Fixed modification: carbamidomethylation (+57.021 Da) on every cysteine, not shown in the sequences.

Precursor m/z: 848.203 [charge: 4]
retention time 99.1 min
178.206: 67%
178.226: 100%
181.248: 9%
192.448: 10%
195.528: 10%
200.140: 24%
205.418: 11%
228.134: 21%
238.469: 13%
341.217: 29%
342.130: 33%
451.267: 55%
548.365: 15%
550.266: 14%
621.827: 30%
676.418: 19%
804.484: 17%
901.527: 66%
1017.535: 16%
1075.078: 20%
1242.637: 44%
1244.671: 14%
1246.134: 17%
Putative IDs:
* NLILAGVK[+114.0429]GLTMLDHEQVTPEDPGAQFLIR (possible)
Annotated peaks: 548.37 y4; 676.42 y5; 804.48 y7; 901.53 y8; 451.27 y8(2+); 1242.64 y11; 621.83 y11(2+); 228.13 b2; 341.22 b3; 200.14 a2; 342.13 int. PED

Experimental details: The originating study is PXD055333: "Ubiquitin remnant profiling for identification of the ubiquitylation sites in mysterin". Material from Homo sapiens was analysed. HEK293T lysates trypsin-digested; K-ε-GG ubiquitin remnant peptides enriched (PTMScan kit); EASY-nLC 1200 C18 120-min gradient; Orbitrap Fusion Lumos DDA, HCD 30%. Experimental condition: strain: HEK293T; material: cells; extract: K-ε-GG ubiquitin remnant peptide enrichment. The peptides result from digestion with trypsin. These are HCD spectra acquired on Orbitrap Fusion Lumos.